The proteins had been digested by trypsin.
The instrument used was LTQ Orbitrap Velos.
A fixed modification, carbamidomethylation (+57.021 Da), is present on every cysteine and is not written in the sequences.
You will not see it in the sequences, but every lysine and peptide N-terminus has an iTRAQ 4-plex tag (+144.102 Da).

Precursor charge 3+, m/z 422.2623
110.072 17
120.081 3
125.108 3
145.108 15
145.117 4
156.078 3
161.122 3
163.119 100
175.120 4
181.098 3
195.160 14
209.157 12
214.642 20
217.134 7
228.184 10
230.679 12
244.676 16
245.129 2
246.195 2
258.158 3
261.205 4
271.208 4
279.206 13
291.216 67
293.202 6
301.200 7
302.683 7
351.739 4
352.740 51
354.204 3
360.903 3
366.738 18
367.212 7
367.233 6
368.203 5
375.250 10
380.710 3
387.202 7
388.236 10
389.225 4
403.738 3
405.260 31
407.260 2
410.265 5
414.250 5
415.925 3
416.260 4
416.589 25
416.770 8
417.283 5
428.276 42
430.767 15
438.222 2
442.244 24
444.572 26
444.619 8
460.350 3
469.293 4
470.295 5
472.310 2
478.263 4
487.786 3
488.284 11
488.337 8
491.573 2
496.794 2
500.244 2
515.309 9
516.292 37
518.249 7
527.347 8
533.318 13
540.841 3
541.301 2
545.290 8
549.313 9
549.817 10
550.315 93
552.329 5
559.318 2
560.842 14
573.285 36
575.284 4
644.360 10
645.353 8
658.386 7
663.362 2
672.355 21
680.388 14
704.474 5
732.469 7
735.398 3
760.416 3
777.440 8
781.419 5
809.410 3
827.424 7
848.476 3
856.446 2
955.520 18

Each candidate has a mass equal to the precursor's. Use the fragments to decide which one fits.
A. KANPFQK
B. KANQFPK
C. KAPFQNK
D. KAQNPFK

Candidate C: KAPFQNK. Matched b and y ions by option: 8 for A, 8 for B, 14 for C and 9 for D.

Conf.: firm, 99%
Annotated peaks: 291.216 -> y1 | 405.260 -> y2 | 533.318 -> y3 | 680.388 -> y4 | 777.440 -> y5 | 389.225 -> y5(2+) | 848.476 -> y6 | 209.157 -> b1(2+) | 244.676 -> b2(2+) | 293.202 -> b3(2+) | 732.469 -> b4 | 366.738 -> b4(2+) | 430.767 -> b5(2+) | 487.786 -> b6(2+) | 388.236 -> y2-NH3 | 515.309 -> y3-H2O | 516.292 -> y3-NH3 | 663.362 -> y4-NH3 | 760.416 -> y5-NH3 | 380.710 -> y5-NH3(2+) | 460.350 -> a2 | 704.474 -> a4 | 416.260 -> parent-H2O(3+) | 416.589 -> parent-NH3(3+) | 120.081 -> immonium F | 145.108 -> whole tag | 367.233 -> b4(2+)+i